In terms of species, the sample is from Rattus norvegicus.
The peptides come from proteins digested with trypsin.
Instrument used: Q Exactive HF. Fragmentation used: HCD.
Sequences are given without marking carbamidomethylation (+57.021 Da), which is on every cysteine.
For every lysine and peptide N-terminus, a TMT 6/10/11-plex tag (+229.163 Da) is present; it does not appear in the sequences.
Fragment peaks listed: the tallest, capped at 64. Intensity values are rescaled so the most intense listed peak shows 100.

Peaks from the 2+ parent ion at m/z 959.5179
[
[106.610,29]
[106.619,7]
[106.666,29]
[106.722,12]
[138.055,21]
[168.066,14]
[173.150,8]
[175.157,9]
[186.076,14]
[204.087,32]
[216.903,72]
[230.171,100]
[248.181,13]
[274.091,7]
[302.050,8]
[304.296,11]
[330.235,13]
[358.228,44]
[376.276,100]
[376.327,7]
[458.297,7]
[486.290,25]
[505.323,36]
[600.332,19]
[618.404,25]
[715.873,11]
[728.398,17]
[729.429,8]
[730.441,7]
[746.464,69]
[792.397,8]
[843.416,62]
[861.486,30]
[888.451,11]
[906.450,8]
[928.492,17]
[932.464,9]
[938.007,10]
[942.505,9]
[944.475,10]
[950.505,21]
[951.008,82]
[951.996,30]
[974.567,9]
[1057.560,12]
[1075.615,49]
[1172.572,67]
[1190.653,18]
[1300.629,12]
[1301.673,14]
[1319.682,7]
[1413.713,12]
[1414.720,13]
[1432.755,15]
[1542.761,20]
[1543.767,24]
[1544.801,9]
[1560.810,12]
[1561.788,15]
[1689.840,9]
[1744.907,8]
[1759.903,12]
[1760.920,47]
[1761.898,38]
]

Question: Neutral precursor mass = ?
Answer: Take the m/z, subtract 1.00728, multiply what remains by 2, and you get 1917.021 Da.

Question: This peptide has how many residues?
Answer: Length: 12 residues.

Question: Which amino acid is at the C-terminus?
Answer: It is lysine (K).

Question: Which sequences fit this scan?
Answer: QQNQDTLDQLEK (confidence 99%)

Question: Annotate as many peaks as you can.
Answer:
* 376.276 = y1
* 230.171 = whole tag
* 951.008 = parent-NH3^2
* 746.464 = y4
* 1172.572 = b8
* 843.416 = b5
* 1075.615 = y7
* 358.228 = b1
* 505.323 = y2
* 861.486 = y5
* 618.404 = y3
* 486.290 = b2
* 1543.767 = y11-NH3
* 950.505 = parent-H2O^2
* 1542.761 = b11
* 600.332 = b3
* 1190.653 = y8
* 728.398 = b4
* 1432.755 = y10
* 1301.673 = y9-NH3
* 330.235 = a1
* 1414.720 = y10-H2O
* 1560.810 = y11
* 1057.560 = b7
* 1300.629 = b9
* 1413.713 = b10
* 944.475 = b6
* 974.567 = y6
* 729.429 = y4-NH3
* 458.297 = a2

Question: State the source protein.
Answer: Golgin subfamily A member 2 (Golga2, Q62839), residues 185 to 196.

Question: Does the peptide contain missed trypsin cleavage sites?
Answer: None.